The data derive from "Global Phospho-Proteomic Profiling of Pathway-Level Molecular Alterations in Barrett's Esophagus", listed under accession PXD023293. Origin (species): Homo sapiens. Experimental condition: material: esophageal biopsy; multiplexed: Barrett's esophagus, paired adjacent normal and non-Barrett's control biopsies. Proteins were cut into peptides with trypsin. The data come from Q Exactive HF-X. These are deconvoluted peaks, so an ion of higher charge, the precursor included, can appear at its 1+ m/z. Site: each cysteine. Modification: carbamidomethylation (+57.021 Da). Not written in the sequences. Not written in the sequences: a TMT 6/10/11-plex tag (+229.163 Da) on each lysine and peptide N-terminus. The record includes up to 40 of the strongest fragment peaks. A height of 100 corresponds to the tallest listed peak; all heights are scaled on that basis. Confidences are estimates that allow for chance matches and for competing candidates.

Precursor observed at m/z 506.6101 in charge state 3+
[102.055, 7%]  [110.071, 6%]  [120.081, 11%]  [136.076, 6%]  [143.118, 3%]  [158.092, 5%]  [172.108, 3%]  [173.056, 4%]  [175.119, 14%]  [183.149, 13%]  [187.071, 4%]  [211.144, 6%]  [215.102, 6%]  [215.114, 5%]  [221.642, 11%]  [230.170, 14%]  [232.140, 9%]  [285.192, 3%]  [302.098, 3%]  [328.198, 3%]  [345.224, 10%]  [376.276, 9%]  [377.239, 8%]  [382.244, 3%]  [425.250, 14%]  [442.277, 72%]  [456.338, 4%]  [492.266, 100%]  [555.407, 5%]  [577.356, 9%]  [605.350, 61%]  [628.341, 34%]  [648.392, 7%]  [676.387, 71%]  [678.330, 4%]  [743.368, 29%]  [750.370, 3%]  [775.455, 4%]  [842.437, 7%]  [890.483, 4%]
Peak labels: 175.119 is y1 +R, 232.140 is y2 +G, 345.224 is y3 +L, 442.277 is y4 +P, 221.642 is y4++, 605.350 is b3 +EFV, 158.092 is y1-NH3, 215.114 is y2-NH3, 328.198 is y3-NH3, 425.250 is y4-NH3, 577.356 is a3, 102.055 is imm E, 120.081 is imm F, 230.170 is cleaved tag
Candidate peptides: {"EFVLNDEPLGR": "moderate", "EFVLNDELPGR": "very weak"}